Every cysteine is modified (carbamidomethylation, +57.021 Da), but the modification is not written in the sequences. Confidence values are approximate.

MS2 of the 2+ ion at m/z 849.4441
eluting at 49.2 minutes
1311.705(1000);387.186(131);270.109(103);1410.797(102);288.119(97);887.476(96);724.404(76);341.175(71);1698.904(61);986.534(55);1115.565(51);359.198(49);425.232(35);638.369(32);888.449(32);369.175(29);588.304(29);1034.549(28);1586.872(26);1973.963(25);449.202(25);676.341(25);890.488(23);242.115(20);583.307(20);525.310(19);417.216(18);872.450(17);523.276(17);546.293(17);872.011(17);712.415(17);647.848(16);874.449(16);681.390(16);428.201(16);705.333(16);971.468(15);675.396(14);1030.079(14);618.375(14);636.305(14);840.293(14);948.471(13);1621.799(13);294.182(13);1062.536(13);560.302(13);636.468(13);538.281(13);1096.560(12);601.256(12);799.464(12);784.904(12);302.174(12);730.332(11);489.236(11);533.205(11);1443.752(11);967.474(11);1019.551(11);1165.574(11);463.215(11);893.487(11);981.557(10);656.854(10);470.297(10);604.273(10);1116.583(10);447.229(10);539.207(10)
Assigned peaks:
m/z 294.182: y2 +FK
m/z 724.404: y6
m/z 887.476: y7 +Y
m/z 986.534: y8 +V
m/z 1115.565: y9 +E
m/z 1311.705: y11 +PV
m/z 288.119: b3 +ESA
m/z 387.186: b4 +V
m/z 583.307: b6 +PV
m/z 647.848: y11-17(2+)
m/z 270.109: b3-18
m/z 369.175: b4-18
m/z 588.304: int PVEVY
Putative peptide: ESAVPVEVYSPVFFK
Estimated probability: 99%
Modifications: none; Molecular formula: C82H120N16O23; Share of listed intensity explained: 60%; Backbone bonds with an ion: 7 of 14; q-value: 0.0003; From protein: TonB-dependent receptor, plug (Fjoh_0928, A5FLE9); Observed mass: 1696.874 Da; Termini: one end was not made by the enzyme; Residues whose order the peaks leave open: E1-A3, P5-V6, S10-F13, F14-K15

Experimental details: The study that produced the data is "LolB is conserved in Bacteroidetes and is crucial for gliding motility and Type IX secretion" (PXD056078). Sampled organism(s): Flavobacterium johnsoniae. The protein sample was treated with trypsin for digestion. MS used: timsTOF Pro.